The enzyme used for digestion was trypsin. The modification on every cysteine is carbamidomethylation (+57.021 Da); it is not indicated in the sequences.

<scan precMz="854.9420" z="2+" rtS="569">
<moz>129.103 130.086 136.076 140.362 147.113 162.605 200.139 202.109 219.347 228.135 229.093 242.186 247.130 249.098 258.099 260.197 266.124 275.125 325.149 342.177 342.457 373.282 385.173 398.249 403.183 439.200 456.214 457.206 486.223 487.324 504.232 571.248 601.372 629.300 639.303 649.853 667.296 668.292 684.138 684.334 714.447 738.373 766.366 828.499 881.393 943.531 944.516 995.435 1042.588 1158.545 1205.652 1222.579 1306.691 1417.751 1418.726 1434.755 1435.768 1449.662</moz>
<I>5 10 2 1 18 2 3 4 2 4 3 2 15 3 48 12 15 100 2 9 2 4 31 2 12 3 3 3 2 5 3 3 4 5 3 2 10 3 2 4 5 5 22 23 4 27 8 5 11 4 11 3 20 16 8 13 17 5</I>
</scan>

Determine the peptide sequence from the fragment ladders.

The uncharged mass of the precursor at m/z 854.9420 (2+) is 1707.869 Da.

In the y series, reading runs from the C-terminus and begins at water plus a proton (19.018):
y1 147.113: +128.095 = K
y2 260.197: +113.084 = L/I
y3 373.282: +113.085 = L/I
y4 487.324: +114.042 = N
y5 601.372: +114.048 = N
y6 714.447: +113.075 = L/I
y7 828.499: +114.052 = N
y8 943.531: +115.032 = D
y9 1042.588: +99.057 = V
y10 1205.652: +163.064 = Y
y11 1306.691: +101.039 = T
y12 1434.755: +128.064 = Q
MH+ minus the last y ion: 274.12 = a mass that would fit H + H

In the b series, reading runs from the N-terminus and begins at a proton (1.007):
b2 275.125: +274.118 = a mass that would fit H + H
b3 403.183: +128.058 = Q
b4 504.232: +101.049 = T
b5 667.296: +163.064 = Y
b6 766.366: +99.070 = V
b7 881.393: +115.027 = D
b8 995.435: +114.042 = N
b10 1222.579: +227.144 = perhaps A + R, or K + V, or L/I + N, or Q + V (order unknown)

Together the steps give (274.118 Da)QTYVDNLNNLLK, with each open stretch written as its mass. Read L as L or I.

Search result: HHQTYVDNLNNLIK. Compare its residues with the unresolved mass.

HH accounts for the 274.118 gap (calc. 274.118).
Calculated mass 1707.869 Da; observed 1707.869 Da.

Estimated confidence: 99%
Fragment annotation:
147.113  y1
260.197  y2
373.282  y3
487.324  y4
601.372  y5
714.447  y6
828.499  y7
943.531  y8
1042.588  y9
1205.652  y10
1306.691  y11
1434.755  y12
275.125  b2
403.183  b3
504.232  b4
667.296  b5
766.366  b6
881.393  b7
995.435  b8
1222.579  b10
129.103  y1-H2O
130.086  y1-NH3
242.186  y2-H2O
1417.751  y12-NH3
385.173  b3-H2O
486.223  b4-H2O
247.130  a2
639.303  a5
738.373  a6
200.139  int. NL-CO
228.135  int. NL
229.093  int. NN
266.124  int. HQ
342.177  int. NLN
457.206  int. DNLN
136.076  Y immonium
1435.768  y12+i